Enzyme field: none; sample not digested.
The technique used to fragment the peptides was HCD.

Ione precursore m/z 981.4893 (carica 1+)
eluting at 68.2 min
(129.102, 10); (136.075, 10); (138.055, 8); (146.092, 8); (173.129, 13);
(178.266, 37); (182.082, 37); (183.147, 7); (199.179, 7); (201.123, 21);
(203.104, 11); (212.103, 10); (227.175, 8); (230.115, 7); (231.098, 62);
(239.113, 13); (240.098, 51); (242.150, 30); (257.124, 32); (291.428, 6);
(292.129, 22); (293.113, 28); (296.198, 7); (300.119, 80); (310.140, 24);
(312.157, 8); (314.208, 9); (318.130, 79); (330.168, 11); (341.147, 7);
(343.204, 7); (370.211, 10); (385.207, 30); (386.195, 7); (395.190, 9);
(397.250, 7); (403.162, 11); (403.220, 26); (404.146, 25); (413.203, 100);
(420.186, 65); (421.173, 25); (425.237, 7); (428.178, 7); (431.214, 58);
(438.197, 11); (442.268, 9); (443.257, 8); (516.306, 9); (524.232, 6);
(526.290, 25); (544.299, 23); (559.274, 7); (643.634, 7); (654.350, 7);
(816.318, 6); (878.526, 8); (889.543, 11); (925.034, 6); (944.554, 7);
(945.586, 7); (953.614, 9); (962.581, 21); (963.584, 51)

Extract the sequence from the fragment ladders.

Precursor: m/z 981.4893; charge: 1+; neutral mass: 980.482 Da.

y ions in order from the C-terminus, measured from water plus a proton (19.018):
y1 182.082: +163.064 = Y
y2 310.140: +128.058 = Q
y3 438.197: +128.057 = Q
What is left from the last y ion to MH+: 543.29 = an unassigned stretch

Take a proton (1.007) as the start and read the b series from the N-terminus:
b2 231.098: +230.091 = a mass that would fit E + T, or M + V
b3 318.130: +87.032 = S
b4 431.214: +113.084 = L/I
b5 544.299: +113.085 = L/I
Taking water and the last b ion from MH+ leaves 419.18 = an unassigned stretch

That gives {230.091}SLLQQY; these steps do not settle the rest. Mass does not tell L from I, so L stands for either.

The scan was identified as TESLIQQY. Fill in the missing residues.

230.091: TE, 230.090 by calculation
Its calculated mass is 980.481 Da, and the precursor gives 980.482.

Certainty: firm, 99%
Fragment matches: [(182.082, "y1"), (310.140, "y2"), (438.197, "y3"), (231.098, "b2"), (318.130, "b3"), (431.214, "b4"), (544.299, "b5"), (292.129, "y2-H2O"), (420.186, "y3-H2O"), (413.203, "b4-H2O"), (526.290, "b5-H2O"), (654.350, "b6-H2O"), (203.104, "a2"), (403.220, "a4"), (516.306, "a5"), (296.198, "int(SLI-H2O)"), (312.157, "int(ESL-H2O)"), (314.208, "int(SLI)"), (330.168, "int(ESL)"), (370.211, "int(IQQ)"), (442.268, "int(SLIQ)"), (136.075, "imm. Y")]